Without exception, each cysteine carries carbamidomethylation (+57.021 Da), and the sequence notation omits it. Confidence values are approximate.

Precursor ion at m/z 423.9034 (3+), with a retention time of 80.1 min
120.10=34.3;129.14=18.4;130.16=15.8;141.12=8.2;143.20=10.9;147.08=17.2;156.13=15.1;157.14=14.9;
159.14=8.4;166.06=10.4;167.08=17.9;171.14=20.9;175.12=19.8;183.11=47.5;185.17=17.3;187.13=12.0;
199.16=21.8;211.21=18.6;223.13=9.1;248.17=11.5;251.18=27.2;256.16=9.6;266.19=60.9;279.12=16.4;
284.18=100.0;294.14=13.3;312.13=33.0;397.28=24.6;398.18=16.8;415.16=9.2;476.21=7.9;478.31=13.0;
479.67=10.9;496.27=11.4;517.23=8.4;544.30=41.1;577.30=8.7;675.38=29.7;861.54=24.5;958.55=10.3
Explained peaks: 147.08 y1 | 284.18 y2 | 397.28 y3 | 544.30 y4 | 675.38 y5 | 861.54 y7 | 958.55 y8 | 479.67 y8(2+) | 199.16 b2 | 312.13 b3 | 496.27 b5 | 129.14 y1-H2O | 266.19 y2-H2O | 294.14 b3-H2O | 478.31 b5-H2O | 577.30 b6-H2O | 171.14 a2 | 120.10 Imm-F
Interpretation: TPLPSVMFIHK, 0.99
Theoretical neutral mass: 1268.6951 Da
Precursor error: -5.3 ppm
Share of listed intensity explained: 60%
Backbone bonds with an ion: 9 of 10
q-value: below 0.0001
Source protein: isoleucine--tRNA ligase (AB1Y20_019694, A0AB34JWM9)
Location: 855-865
Taxon: Prymnesium parvum
Precursor neutral mass: 1268.688 Da
Order taken from the database: T1-P2

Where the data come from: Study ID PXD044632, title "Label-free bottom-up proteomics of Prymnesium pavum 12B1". Sampled organism(s): Prymnesium parvum. Experimental condition: strain: 12B1; material: lyophilized cell pellet; extract: tryptic peptides (urea/SDS lysate). Protease used: trypsin. Spectra were recorded on Orbitrap Fusion using HCD fragmentation. Expect fragment mass errors of up to 0.5 m/z.